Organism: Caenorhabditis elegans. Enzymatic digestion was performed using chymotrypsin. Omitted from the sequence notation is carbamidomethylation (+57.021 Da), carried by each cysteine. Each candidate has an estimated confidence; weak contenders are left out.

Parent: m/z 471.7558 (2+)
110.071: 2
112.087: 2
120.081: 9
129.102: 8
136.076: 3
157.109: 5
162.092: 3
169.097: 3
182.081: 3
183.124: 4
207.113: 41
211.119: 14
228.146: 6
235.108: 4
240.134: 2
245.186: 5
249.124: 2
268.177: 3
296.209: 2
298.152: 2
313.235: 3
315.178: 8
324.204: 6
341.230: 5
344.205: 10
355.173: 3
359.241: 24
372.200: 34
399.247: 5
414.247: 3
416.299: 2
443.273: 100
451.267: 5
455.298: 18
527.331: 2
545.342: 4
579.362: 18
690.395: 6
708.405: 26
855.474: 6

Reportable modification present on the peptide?
No.

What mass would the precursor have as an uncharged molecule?
With 1.00728 as the proton mass, (m/z − 1.00728) × 2 = 941.497 Da.

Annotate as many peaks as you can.
imm(R-NH3) = 112.087, imm(F) = 120.081, imm(Y) = 136.076, y1+ = 182.081, a2+ = 207.113, b2+ = 235.108, int(EKR) = 414.247, y3+ = 451.267, int(EKRL) = 527.331, y4+ = 579.362, y5-H2O+ = 690.395, y5+ = 708.405, y6+ = 855.474

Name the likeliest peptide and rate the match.
1. SFEKRLY, 99%

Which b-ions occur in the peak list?
b2.

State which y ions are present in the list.
y1, y3, y4, y5 and y6.

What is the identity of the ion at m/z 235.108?
Identity of m/z 235.108: b2+ - the first 2 residues (SF), charge 1+.

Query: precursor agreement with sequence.
m/z calculated: 471.7558. Resulting error: 0.0 ppm.